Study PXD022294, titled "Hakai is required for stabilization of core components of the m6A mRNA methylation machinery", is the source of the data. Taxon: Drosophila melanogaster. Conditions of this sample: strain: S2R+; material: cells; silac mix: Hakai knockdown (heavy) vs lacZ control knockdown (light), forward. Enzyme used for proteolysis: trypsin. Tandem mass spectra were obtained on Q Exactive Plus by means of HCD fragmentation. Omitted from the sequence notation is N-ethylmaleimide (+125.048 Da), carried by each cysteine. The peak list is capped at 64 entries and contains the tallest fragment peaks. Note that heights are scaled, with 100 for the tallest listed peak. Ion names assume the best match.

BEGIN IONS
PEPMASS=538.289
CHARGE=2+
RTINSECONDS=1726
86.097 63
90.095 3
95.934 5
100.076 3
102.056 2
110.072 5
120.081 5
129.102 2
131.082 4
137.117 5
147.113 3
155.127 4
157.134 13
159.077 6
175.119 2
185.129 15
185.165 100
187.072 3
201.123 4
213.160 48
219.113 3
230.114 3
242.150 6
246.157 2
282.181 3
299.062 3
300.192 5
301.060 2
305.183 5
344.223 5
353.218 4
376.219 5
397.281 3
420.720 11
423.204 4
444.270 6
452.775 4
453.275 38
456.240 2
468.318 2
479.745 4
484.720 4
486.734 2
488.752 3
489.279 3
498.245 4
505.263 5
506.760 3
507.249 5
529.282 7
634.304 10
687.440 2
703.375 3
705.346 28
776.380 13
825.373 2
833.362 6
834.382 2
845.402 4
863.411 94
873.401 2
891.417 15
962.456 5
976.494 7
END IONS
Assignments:
imm. L/I 86.10
imm. E 102.06
y1-H2O+ 129.10
SA-CO internal 131.08
y1+ 147.11
SA internal 159.08
a2+ 185.17
y2-NH3+ 201.12
b2+ 213.16
SAA internal 230.11
b3-H2O+ 282.18
b3+ 300.19
y3+ 305.18
b4-H2O+ 353.22
y4+ 376.22
y9-H2O++ 423.20
y10-H2O++ 479.75
y10++ 488.75
y5+ 505.26
p-H2O++ 529.28
y6+ 634.30
y7+ 705.35
y8+ 776.38
y9-H2O+ 845.40
y9+ 863.41
y10+ 976.49
Suggested sequence: VLSAAEEASAK (99%)
Mods: none | Chemical formula: C45H78N12O18 | Share of listed intensity explained: 67% | Source protein: Signal recognition particle receptor subunit alpha homolog (SrpRalpha, Q9U5L1) | Precursor neutral mass: 1074.563 Da | Residues whose order the peaks leave open: S9-A10